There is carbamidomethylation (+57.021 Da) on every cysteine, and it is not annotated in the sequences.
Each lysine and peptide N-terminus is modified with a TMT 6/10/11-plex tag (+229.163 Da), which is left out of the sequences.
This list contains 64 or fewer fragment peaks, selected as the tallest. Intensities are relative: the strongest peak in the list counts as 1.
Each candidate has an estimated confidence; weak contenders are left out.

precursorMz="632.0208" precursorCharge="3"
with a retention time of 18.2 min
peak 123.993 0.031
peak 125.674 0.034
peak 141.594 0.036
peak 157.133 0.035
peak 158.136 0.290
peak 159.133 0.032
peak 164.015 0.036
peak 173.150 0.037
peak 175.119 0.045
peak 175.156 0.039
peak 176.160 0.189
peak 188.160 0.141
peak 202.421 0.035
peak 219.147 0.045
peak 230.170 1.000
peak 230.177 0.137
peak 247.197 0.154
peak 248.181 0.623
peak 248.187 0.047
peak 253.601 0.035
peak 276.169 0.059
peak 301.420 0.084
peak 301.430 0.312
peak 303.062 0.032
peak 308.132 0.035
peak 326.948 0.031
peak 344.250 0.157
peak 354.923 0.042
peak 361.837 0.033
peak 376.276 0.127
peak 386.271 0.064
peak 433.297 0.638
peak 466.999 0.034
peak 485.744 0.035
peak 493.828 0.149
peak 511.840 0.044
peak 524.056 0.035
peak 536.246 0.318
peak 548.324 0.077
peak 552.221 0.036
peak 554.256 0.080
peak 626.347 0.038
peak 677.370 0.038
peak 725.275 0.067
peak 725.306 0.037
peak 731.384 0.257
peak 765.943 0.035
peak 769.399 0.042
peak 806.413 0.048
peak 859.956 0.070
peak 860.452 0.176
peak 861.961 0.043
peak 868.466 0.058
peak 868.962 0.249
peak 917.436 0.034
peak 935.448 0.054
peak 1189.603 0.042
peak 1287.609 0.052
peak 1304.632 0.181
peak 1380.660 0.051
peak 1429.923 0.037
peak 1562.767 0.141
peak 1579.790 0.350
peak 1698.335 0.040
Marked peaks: 230.170 whole tag, 433.297 y(2), 731.384 b(8)++, 376.276 y(1), 548.324 y(3), 386.271 b(1), 935.448 y(6), 806.413 y(5), 626.347 p-NH3+++, 677.370 y(4), 917.436 y(6)-H2O
Potential peptides:
- RKSEEEEDGK, confident
Elemental formula: C71[13C]12H139N18[15N]3O28
Calculated monoisotopic mass: 1893.0412 Da
Backbone bonds with an ion: 7 of 9
From protein: DNA topoisomerase 1 (Top1, Q04750)
Observed mass: 1893.041 Da

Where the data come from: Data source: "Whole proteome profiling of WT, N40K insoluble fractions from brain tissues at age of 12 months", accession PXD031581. Source organism: Mus musculus. Recorded for this sample: run type: fraction series; material: hippocampus; time: 12 months of age; extract: RIPA-insoluble fraction (8 M urea, 2% SDS); tmt mix: wild type and N40K transgenic; fraction: 32. Enzyme used for proteolysis: trypsin. MS2 spectra: HCD, acquired on Q Exactive HF.